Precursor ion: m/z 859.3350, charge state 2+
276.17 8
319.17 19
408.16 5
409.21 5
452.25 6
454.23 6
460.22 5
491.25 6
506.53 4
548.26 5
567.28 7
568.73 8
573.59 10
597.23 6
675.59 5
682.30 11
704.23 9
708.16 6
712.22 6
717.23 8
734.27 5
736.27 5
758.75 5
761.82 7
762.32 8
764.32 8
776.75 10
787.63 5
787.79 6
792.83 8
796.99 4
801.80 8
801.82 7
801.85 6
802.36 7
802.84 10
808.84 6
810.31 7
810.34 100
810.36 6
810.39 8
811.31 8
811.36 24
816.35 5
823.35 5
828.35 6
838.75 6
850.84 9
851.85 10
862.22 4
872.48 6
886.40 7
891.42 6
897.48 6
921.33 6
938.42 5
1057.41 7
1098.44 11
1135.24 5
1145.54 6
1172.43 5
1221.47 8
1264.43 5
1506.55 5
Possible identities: {"PNIES(ph)GNEDDDASFK": 0.99}
Chemical formula: C67H101N18O33P
Precursor error: +2.2 ppm
Backbone bonds with an ion: 6 of 14
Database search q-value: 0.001
Source protein: Eukaryotic translation initiation factor 5B (EIF5B, O60841)
Peptide ends: one end was not made by the enzyme
Order not shown by the fragments: P1-N2, I3-E4, S5-E8, A12-K15
Annotation:
276.17 8 unknown
319.17 19 unknown
408.16 5 unknown
409.21 5 unknown
452.25 6 y4+
454.23 6 b4+
460.22 5 unknown
491.25 6 unknown
506.53 4 unknown
548.26 5 unknown
567.28 7 y5+
568.73 8 unknown
573.59 10 unknown
597.23 6 unknown
675.59 5 unknown
682.30 11 y6+
704.23 9 unknown
708.16 6 unknown
712.22 6 unknown
717.23 8 unknown
734.27 5 unknown
736.27 5 unknown
758.75 5 unknown
761.82 7 y14-H3PO4++
762.32 8 y14-H3PO4++ iso1
764.32 8 unknown
776.75 10 unknown
787.63 5 unknown
787.79 6 unknown
792.83 8 unknown
796.99 4 unknown
801.80 8 y14-H2O++
801.82 7 unknown
801.85 6 unknown
802.36 7 unknown
802.84 10 unknown
808.84 6 unknown
810.31 7 unknown
810.34 100 p-H3PO4++
810.36 6 unknown
810.39 8 unknown
811.31 8 unknown
811.36 24 unknown
816.35 5 unknown
823.35 5 b8-H3PO4+
828.35 6 unknown
838.75 6 unknown
850.84 9 unknown
851.85 10 unknown
862.22 4 unknown
872.48 6 unknown
886.40 7 unknown
891.42 6 unknown
897.48 6 unknown
921.33 6 b8+
938.42 5 unknown
1057.41 7 unknown
1098.44 11 unknown
1135.24 5 unknown
1145.54 6 unknown
1172.43 5 unknown
1221.47 8 unknown
1264.43 5 y11+
1506.55 5 y13+

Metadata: The sample was taken from Homo sapiens. Sample details: strain: HEK293T; material: cell lysate; extract: TiO2 phosphopeptide enrichment. Peptides were produced with trypsin as the protease.